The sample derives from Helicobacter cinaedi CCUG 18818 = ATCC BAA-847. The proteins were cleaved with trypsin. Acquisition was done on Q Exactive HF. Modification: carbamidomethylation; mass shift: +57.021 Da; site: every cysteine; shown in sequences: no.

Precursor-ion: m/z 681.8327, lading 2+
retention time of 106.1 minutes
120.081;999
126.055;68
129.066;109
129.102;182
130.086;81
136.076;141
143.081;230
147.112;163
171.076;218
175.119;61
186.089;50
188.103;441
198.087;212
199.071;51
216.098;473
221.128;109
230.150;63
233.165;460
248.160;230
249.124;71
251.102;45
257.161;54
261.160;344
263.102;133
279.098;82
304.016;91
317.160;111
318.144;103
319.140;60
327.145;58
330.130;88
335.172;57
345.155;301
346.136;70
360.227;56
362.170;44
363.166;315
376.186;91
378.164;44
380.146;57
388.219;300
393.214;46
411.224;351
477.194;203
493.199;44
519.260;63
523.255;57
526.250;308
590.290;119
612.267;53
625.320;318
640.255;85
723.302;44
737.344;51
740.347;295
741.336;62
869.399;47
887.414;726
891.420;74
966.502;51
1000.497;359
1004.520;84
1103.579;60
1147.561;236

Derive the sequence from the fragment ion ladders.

The precursor, m/z 681.8327 with charge state 2+, has neutral mass 1361.651 Da.

y ladder from the C-terminus, baseline water + proton = 19.018:
y1 147.112: +128.094 = K
y2 248.160: +101.048 = T
y3 411.224: +163.064 = Y
y4 526.250: +115.026 = D
y5 625.320: +99.070 = V
y6 740.347: +115.027 = D
y7 887.414: +147.067 = F
y8 1000.497: +113.083 = L/I
y9 1147.561: +147.064 = F
Final y -> MH+: 215.10 = a gap that could be N + T, or Q + S

b series read N-terminus first; origin at a proton (1.007):
b2 216.098: +215.091 = a gap that could be N + T, or Q + S
b3 363.166: +147.068 = F

Result: <215.091>FLFDVDYTK, incomplete where a mass is shown. Leu and Ile weigh the same, so both are written L.

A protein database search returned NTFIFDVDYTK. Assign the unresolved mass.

215.091 = NT (calculated 215.091)
Whole peptide: calculated 1361.650 Da, measured 1361.651.

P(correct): 99%
Labelled peaks:
ion	m/z
imm(F)	120.081
y7	887.414
b2	216.098
a2	188.103
y8	1000.497
y3	411.224
y5	625.320
b3	363.166
y4	526.250
b3-18	345.155
y6	740.347
y9	1147.561
y2	248.160
b2-18	198.087
y1-18	129.102
y1	147.112
imm(Y)	136.076
internal FD	263.102
internal TF-28	221.128
internal IFD	376.186
internal DVD	330.130
internal DY	279.098
y1-17	130.086
internal TF	249.124
b3-17	346.136
y2-18	230.150
internal FIFD	523.255
a3	335.172
internal DYT	380.146
b2-17	199.071
y7-18	869.399
y3-18	393.214
internal DY-28	251.102
internal FDV	362.170
internal VDY	378.164
Likely also present: LFVIDSVAMPSGK/2 at m/z 682.37, with b2 261.160, b3 360.227, y4 388.219, y5 519.260, y9 891.420, y11 1103.579